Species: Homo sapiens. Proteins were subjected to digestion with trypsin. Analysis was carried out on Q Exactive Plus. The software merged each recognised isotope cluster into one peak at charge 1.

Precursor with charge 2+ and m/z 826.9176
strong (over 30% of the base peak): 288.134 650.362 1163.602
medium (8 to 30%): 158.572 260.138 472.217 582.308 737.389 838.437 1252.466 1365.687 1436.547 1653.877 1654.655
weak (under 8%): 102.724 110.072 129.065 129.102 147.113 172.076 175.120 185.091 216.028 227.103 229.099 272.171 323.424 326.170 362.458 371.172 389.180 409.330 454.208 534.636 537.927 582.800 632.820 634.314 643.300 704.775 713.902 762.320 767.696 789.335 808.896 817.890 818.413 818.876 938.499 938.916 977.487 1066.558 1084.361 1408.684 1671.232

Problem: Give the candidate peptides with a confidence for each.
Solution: TWTTPEVTSPPPSPR (0.99)

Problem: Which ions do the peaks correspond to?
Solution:
175.120: y1
185.091: SP internal
227.103: PE internal
260.138: a2
272.171: y2
288.134: b2
326.170: PEV internal
371.172: b3-H2O
389.180: b3
472.217: b4-H2O
582.308: y11 2+
632.820: y12 2+
650.362: y6
737.389: y7
818.413: prec-NH3 2+
838.437: y8
1066.558: y10
1163.602: y11
1365.687: y13

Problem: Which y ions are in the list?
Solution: y1, y2, y6, y7, y8, y10, y11, y12 and y13.